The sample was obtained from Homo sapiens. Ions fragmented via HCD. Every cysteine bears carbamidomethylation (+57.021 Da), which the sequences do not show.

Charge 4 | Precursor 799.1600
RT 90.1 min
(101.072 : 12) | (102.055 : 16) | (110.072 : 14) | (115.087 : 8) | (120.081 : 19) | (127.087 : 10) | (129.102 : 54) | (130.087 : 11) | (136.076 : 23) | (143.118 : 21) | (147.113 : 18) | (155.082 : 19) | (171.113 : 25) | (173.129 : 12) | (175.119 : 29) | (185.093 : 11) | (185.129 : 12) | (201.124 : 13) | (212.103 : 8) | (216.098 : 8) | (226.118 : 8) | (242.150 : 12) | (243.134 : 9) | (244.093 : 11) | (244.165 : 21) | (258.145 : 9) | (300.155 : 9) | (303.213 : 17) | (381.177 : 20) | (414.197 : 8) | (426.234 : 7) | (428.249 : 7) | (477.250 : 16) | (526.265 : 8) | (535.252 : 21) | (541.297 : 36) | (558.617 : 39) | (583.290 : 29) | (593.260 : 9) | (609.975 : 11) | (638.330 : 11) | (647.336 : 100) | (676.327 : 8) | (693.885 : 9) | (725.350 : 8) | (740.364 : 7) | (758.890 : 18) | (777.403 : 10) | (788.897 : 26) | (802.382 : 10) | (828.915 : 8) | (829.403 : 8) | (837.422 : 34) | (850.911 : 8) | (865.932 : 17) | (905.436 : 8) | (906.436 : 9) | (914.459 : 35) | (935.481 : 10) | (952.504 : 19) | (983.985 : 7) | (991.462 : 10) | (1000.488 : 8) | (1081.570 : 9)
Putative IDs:
1. VAENPSIQLLEGNPGPPADPDGGPRPQADRK isolated at M+1: very likely
2. VAENPSIQLLEGN[Deamidated]PGPPADPDGGPRPQADRK: long shot
Either deamidation, or the instrument picked a heavier isotope.
Theoretical neutral mass: 3191.5960 Da
Cleavages seen: 13 of 30
From protein: Mitochondrial antiviral-signaling protein (MAVS, Q7Z434)
Peak annotations for the first candidate: 647.336 [y12++], 129.102 [y1-H2O+], 558.617 [y16+++], 541.297 [y10++], 914.459 [y18++], 837.422 [y16++], 788.897 [y15++], 171.113 [b2+], 535.252 [internal PGPPAD], 143.118 [a2+], 381.177 [internal PPAD], 155.082 [internal PG], 952.504 [b9+], 147.113 [y1+], 865.932 [y17++], 303.213 [y2+], 102.055 [immonium E], 201.124 [internal SI], 242.150 [internal IQ], 101.072 [immonium Q], 173.129 [internal SI-CO], 609.975 [y18+++], 638.330 [y12-H2O++], 185.093 [internal PS], 244.093 [internal EN], 130.087 [y1-NH3+], 935.481 [b9-NH3+], 127.087 [internal PG-CO], 243.134 [internal LE], 593.260 [internal PPADPD], 300.155 [b3+], 828.915 [y16-NH3++], 226.118 [internal PQ], 212.103 [internal NP], 216.098 [internal EN-CO], 414.197 [b4+], 526.265 [y15+++], 426.234 [internal PSIQ], 740.364 [y14++]